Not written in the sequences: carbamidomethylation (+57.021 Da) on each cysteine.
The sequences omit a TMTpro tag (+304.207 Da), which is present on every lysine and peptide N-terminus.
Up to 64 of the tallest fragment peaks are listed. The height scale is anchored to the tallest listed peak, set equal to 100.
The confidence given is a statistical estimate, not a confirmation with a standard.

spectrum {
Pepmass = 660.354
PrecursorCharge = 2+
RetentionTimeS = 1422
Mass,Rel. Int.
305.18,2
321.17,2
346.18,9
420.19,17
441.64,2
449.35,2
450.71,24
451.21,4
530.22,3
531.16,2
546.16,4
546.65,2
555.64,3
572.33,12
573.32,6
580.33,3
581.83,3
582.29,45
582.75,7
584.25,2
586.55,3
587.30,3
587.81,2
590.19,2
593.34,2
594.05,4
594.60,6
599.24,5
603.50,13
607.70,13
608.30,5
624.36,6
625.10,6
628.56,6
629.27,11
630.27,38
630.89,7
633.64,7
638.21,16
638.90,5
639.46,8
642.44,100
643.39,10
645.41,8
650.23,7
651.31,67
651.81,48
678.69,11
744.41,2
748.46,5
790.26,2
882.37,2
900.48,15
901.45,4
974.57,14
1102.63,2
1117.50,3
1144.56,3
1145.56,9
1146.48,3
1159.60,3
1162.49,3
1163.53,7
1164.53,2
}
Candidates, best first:
1) DTARPEGGGR - 0.90
Chemical formula: C47[13C]7H91N17[15N]2O19
Bonds covered: 4 of 9
Stretches of unproven order: T2-R4, P5-E6
Fragment ions:
346.18: y4
572.33: y6
900.48: y9
450.71: y9++
420.19: b1
748.46: b4
974.57: b6
1145.56: b9
651.31: prec-H2O++
901.45: y9 isotope
1146.48: b9 isotope

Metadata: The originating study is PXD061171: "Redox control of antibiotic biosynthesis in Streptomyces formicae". Derived from Streptomyces formicae. Recorded for this sample: material: whole-cell biomass; medium: SFM agar; time: 5 days growth. Peptides were produced with trypsin as the protease. The peptide ions were fragmented by CID; the mass spectrometer was Orbitrap Eclipse. Fragment masses are of low resolution, good to about 0.5 m/z.